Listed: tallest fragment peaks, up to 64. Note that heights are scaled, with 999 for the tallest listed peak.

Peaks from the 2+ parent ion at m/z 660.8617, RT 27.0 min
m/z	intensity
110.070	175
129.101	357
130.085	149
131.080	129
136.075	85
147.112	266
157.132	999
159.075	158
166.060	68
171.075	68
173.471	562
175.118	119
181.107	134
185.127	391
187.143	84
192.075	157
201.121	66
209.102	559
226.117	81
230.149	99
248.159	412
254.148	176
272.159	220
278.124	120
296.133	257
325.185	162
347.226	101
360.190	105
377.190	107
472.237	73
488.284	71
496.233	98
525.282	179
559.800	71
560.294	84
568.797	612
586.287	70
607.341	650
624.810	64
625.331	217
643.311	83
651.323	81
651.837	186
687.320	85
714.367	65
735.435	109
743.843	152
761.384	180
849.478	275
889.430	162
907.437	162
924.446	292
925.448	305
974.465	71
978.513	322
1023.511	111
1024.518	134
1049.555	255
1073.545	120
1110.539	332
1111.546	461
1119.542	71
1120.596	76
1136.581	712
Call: ALSAENKPYVTK (99%)
Modified residues: none | Formula: C59H97N15O19 | Calculated monoisotopic mass: 1319.7085 Da | Precursor mass error: +0.3 ppm | Cleavages seen: 9 of 11 | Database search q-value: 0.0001
Ions assigned: 157.132 (a_2); 1136.581 (y_10); 607.341 (y_5); 568.797 (y_10++); 248.159 (y_2); 185.127 (b_2); 129.101 (y_1-H2O); 978.513 (y_8); 849.478 (y_7); 147.112 (y_1); 1049.555 (y_9); 272.159 (b_3); 525.282 (y_9++); 254.148 (b_3-H2O); 325.185 (b_4-H2O); 159.075 (internal-SA); 130.085 (y_1-NH3); 131.080 (internal-SA-CO); 1073.545 (b_10); 735.435 (y_6); 360.190 (internal-PYV); 347.226 (y_3); 230.149 (y_2-H2O); 136.075 (imm(Y)); 472.237 (b_5); 488.284 (internal-KPYV); 201.121 (internal-LS); 714.367 (b_7)
Apparently also in the isolation window: AHSVYGGGLGGSTR, 2+, precursor 659.83. Ions: 175.118 (y_1); 209.102 (b_2); 296.133 (b_3); 761.384 (y_9); 924.446 (y_10); 1023.511 (y_11); 1110.539 (y_12)

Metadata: The sample was taken from Labeo rohita. The sample: material: intestine tissue; treatment: vehicle (PBS injection); time: 48 hours post infection. The protease here was trypsin. MS2 spectra: HCD, acquired on Orbitrap Fusion.